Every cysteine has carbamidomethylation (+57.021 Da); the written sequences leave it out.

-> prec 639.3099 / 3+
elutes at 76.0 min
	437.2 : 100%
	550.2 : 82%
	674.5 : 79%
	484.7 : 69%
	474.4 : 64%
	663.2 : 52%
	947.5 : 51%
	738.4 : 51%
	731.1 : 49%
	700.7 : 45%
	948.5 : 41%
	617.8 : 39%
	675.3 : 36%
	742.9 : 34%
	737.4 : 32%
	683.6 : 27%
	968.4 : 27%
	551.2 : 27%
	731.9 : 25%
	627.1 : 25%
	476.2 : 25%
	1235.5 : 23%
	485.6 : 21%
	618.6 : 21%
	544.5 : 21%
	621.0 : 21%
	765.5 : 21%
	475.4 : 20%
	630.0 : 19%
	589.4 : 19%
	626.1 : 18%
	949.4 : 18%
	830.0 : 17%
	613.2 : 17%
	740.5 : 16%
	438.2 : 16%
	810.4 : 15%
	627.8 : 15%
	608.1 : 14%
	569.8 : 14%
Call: EQQ(+0.98)EDFKEAFLLFDR, probability 80%; else EQ(+0.98)QEDFKEAFLLFDR, probability 10%
Ions assigned (first sequence): 437.2 (y3); 550.2 (y4); 663.2 (y5); 700.7 (y11(2+)); 683.6 (b11(2+)); 551.2 (y4 isotope); 627.1 (b10(2+)); 1235.5 (b10-H2O); 765.5 (y12(2+)); 830.0 (y13(2+)); 613.2 (b5-H2O); 740.5 (b12(2+)); 438.2 (y3 isotope); 810.4 (y6); 569.8 (y9(2+))

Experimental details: Enzyme: trypsin. These are CID spectra. Expect fragment mass errors of up to 0.5 m/z.